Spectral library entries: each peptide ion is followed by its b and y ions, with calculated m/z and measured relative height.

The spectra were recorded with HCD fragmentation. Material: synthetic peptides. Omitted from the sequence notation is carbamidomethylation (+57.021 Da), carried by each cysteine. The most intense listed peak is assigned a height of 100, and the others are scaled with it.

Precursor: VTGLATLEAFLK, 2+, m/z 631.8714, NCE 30
147.113/8% y1+
201.123/52% b2+
258.145/21% b3+
260.197/8% y2+
371.229/11% b4+
407.265/12% y3+
411.242/1% y7++
442.266/5% b5+
446.761/2% y8++
478.302/18% y4+
503.303/2% y9++
582.337/4% y11++
607.345/18% y5+
720.429/24% y6+
821.477/62% y7+
892.514/100% y8+
1005.598/11% y9+
1062.619/85% y10+
1163.667/21% y11+

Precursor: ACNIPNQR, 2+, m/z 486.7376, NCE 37
175.119/8% y1+
232.075/35% b2+
257.640/2% y4++
303.178/3% y2+
346.118/14% b3+
417.220/5% y3+
459.202/1% b4+
514.273/100% y4+
627.357/12% y5+
741.400/40% y6+

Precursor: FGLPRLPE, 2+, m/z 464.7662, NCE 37
205.097/21% b2+
245.113/13% y2+
306.179/5% y5++
358.197/3% y3+
514.298/5% y4+
571.335/6% b5+
611.351/100% y5+
684.419/2% b6+
724.435/9% y6+
781.472/35% b7+